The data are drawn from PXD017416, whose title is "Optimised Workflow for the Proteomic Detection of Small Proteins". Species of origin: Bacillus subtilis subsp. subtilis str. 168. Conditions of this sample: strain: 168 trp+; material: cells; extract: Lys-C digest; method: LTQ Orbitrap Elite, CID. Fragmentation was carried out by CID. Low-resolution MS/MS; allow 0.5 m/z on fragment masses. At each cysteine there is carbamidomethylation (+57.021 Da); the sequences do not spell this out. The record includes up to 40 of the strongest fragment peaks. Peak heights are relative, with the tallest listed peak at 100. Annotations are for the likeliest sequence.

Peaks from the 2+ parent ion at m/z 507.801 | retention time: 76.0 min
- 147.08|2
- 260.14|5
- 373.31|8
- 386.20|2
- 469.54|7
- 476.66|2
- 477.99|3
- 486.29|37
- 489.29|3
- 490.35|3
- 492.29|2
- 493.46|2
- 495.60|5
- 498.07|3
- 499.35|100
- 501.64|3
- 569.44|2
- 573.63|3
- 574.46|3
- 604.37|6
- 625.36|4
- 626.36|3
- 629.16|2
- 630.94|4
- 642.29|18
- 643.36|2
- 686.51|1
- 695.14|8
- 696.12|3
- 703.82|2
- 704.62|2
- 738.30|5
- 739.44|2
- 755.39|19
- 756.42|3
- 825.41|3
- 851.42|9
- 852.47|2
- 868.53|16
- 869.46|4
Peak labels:
| m/z | ion |
|---|---|
| 147.08 | y1 +K |
| 260.14 | y2 +L |
| 373.31 | y3 +I |
| 642.29 | b5 |
| 755.39 | b6 +I |
| 868.53 | b7 +L |
| 625.36 | b5-NH3 |
| 738.30 | b6-NH3 |
| 851.42 | b7-NH3 |
| 643.36 | b5 M+1 |
| 739.44 | b6-NH3 M+1 |
| 756.42 | b6 M+1 |
| 852.47 | b7-NH3 M+1 |
| 869.46 | b7 M+1 |
Proposed peptide: (carb)-REIAEILK
Confidence: 85%
Also possible: none
Modifications: carbamylation on the N-terminus
Backbone bonds with an ion: 3 of 7
Species: Bacillus subtilis
Precursor neutral mass: 1013.587 Da
Residues whose order the peaks leave open: R1-E5